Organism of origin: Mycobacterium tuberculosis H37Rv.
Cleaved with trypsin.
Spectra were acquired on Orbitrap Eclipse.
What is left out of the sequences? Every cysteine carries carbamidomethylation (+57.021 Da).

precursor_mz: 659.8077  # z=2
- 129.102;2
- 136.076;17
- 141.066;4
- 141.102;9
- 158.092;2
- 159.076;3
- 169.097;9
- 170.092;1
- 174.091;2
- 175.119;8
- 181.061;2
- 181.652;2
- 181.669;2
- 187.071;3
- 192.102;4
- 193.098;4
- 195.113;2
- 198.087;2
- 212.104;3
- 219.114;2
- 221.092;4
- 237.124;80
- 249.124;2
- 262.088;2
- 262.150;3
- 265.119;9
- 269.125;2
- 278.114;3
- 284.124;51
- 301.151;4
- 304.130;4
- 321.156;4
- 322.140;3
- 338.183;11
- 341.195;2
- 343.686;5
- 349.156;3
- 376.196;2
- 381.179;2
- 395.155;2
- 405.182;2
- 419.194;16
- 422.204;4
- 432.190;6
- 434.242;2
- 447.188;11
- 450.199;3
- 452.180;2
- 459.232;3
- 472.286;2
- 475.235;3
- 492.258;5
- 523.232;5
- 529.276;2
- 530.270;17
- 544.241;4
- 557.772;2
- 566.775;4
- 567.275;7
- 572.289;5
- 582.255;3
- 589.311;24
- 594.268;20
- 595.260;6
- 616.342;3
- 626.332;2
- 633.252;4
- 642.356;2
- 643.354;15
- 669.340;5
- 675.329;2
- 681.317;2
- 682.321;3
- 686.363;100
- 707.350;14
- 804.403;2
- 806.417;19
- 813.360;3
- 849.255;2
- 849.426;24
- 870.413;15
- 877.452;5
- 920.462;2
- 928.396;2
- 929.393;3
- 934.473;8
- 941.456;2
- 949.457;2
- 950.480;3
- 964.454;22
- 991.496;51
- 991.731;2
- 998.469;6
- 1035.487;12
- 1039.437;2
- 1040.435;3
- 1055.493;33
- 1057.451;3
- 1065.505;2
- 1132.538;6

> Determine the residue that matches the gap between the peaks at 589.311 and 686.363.
The two peaks differ by 97.052; this matches proline (P), residue mass 97.053.

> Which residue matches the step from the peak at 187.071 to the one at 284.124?
Spacing 97.053 -> proline (P), residue mass 97.053.

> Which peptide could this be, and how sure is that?
GEPADYPPPGYR
How sure: 0.99

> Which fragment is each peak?
136.076 = imm Y, 158.092 = y1-NH3, 159.076 = a2, 175.119 = y1, 187.071 = b2, 284.124 = b3, 321.156 = y2-NH3, 338.183 = y2, 343.686 = y6^2, 447.188 = int PADY, 452.180 = b5-H2O, 475.235 = y4-NH3, 492.258 = y4, 544.241 = int PADYP, 557.772 = y10-H2O^2, 566.775 = y10^2, 572.289 = y5-NH3, 589.311 = y5, 633.252 = b6, 669.340 = y6-NH3, 686.363 = y6, 849.426 = y7, 964.454 = y8, 1035.487 = y9, 1132.538 = y10
Looks chimeric with: TYGGAYIAM(+15.99)NSR, 2+, precursor 660.31. Ions: 262.150 = y2, 265.119 = b2, 322.140 = b3, 376.196 = y3, 450.199 = b5, 523.232 = y4, 594.268 = y5, 707.350 = y6, 870.413 = y7, 941.456 = y8, 998.469 = y9, 1055.493 = y10